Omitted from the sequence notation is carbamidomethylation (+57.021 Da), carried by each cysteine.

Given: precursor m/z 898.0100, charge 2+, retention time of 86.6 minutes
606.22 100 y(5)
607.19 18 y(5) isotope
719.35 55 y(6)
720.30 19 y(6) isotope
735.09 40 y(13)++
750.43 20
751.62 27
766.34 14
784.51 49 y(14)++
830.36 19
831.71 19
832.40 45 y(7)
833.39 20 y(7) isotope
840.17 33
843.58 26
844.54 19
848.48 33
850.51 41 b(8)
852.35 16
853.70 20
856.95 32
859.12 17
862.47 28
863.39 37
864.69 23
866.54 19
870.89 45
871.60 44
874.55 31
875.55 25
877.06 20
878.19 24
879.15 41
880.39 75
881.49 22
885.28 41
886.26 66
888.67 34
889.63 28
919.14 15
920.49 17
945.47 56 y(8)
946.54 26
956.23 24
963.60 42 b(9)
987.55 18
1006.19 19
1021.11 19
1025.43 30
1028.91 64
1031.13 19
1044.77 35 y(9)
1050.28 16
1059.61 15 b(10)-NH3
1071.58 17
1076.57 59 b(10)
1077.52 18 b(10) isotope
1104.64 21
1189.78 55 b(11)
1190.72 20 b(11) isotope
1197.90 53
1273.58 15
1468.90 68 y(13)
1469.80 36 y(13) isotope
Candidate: LNVPVDLVLLLNQCGK
Probability correct: 0.90
Alternative assignments: none
Theoretical neutral mass: 1794.0073 Da; Explained intensity: 38%; Cleavages seen: 7 of 15; Measured neutral mass: 1794.005 Da; Order not fixed by the main ion series: L1-N2, P4-L7, N12-K16

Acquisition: Peptides were generated by digestion with trypsin. The technique used to fragment the peptides was CID. Fragment masses are of low resolution, good to about 0.5 m/z.